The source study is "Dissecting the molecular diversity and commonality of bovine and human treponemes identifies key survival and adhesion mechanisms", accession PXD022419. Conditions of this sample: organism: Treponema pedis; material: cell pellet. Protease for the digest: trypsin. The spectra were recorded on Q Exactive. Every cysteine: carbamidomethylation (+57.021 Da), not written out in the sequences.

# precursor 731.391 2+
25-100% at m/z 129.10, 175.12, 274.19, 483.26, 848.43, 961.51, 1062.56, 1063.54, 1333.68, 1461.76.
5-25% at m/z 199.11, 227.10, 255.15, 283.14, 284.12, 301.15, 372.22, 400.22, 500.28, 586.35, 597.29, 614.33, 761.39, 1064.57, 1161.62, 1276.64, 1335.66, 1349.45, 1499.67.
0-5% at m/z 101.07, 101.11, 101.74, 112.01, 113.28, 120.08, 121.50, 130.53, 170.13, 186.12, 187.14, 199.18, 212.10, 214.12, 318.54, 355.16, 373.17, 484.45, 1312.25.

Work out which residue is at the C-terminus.
R, arginine.

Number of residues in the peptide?
Residues: 13.

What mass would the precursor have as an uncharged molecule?
The m/z less the proton mass (1.00728), all multiplied by 2, is 1460.767 Da.

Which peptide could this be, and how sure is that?
  KGDVTISFNPEVR, 99%

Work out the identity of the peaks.
101.11 (a1) | 120.08 (F immonium) | 175.12 (y1) | 186.12 (b2) | 199.11 (internal PE-CO) | 212.10 (internal NP) | 227.10 (internal PE) | 274.19 (y2) | 283.14 (b3-H2O) | 284.12 (b3-NH3) | 301.15 (b3) | 372.22 (a4) | 373.17 (internal GDVT) | 400.22 (b4) | 483.26 (b5-H2O) | 500.28 (y4) | 597.29 (y5-NH3) | 614.33 (y5) | 761.39 (y6) | 848.43 (y7) | 961.51 (y8) | 1062.56 (y9) | 1161.62 (y10) | 1276.64 (y11) | 1333.68 (y12)

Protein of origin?
Phosphatase/nucleotidase (TPE_0660, S6A320, Treponema pedis), residues 476 to 488.

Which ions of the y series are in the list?
y1, y2, y4, y5, y6, y7, y8, y9, y10, y11 and y12.

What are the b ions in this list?
b2, b3 and b4.

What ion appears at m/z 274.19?
The ion y2 accounts for m/z 274.19: the last 2 residues (VR), charge 1+.